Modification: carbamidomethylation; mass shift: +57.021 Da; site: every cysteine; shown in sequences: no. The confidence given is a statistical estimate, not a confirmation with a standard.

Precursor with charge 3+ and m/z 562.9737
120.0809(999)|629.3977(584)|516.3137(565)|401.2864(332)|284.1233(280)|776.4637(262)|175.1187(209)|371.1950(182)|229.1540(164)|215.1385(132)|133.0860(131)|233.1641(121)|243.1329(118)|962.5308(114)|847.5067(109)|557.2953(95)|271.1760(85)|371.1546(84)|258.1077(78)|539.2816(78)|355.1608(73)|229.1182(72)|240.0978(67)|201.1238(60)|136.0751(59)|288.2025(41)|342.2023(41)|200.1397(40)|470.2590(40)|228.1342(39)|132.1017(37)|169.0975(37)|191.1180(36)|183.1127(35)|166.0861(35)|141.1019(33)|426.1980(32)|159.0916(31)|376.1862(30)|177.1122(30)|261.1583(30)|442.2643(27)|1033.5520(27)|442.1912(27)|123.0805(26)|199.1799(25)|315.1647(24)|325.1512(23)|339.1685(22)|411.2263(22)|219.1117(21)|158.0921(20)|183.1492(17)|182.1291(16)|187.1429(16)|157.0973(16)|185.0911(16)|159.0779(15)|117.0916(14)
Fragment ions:
175.1187 → y1 +R
288.2025 → y2 +I
401.2864 → y3 +L
516.3137 → y4 +D
629.3977 → y5 +L
776.4637 → y6 +F
847.5067 → y7 +A
962.5308 → y8 +D
1033.5520 → y9 +A
243.1329 → b2 +IE
371.1950 → b3 +Q
470.2590 → b4 +V
557.2953 → b5 +S
158.0921 → y1-NH3
271.1760 → y2-NH3
539.2816 → b5-H2O
215.1385 → a2
442.2643 → a4
141.1019 → int PA-CO
157.0973 → int SP-CO
169.0975 → int PA
185.0911 → int SP
191.1180 → int AF-CO
200.1397 → int QV-CO
201.1238 → int LD-CO
219.1117 → int AF
228.1342 → int QV
229.1182 → int LD
233.1641 → int FL-CO
240.0978 → int EQ-H2O
258.1077 → int EQ
261.1583 → int FL
284.1233 → int PAD
315.1647 → int QVS
342.2023 → int LDL
355.1608 → int PADA
371.1546 → int SPAD
376.1862 → int FLD
120.0809 → imm F
Best candidate: IEQVSPADAFLDLIR
Est. probability: 99%
Mods: none; Elemental formula: C76H123N19O24; Calculated monoisotopic mass: 1685.8988 Da; Error: +0.3 ppm; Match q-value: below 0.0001; Measured neutral mass: 1685.899 Da

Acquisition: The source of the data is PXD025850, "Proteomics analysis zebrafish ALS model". Organism: Danio rerio. enzyme=trypsin. What were the spectra measured on? Q Exactive.